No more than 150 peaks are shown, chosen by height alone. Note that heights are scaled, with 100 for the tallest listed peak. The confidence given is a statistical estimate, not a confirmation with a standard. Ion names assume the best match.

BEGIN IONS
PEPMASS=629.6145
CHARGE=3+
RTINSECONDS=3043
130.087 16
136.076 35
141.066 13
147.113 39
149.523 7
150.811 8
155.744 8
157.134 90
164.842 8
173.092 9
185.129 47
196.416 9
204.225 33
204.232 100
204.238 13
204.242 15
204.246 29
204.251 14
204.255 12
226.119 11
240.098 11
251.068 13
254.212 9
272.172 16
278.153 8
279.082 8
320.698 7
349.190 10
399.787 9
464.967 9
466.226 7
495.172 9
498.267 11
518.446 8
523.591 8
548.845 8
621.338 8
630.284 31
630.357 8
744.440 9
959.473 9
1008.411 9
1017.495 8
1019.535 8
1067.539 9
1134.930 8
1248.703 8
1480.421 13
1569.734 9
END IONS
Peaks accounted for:
147.113 → y1 +K
278.153 → y2 +M
349.190 → y3 +A
185.129 → b2 +LA
130.087 → y1-NH3
157.134 → a2
136.076 → immonium Y
Sequence: LAEQAERYDDMSEAMK - high, 90%
Elemental formula: C77H123N21O30S2 | Theoretical neutral mass: 1885.8186 Da | Error: +1.6 ppm | Bond coverage: 4 of 15 | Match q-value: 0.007 | Stretches of unproven order: L1-A2, E3-E13

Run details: The protease here was trypsin. Spectra from Q Exactive.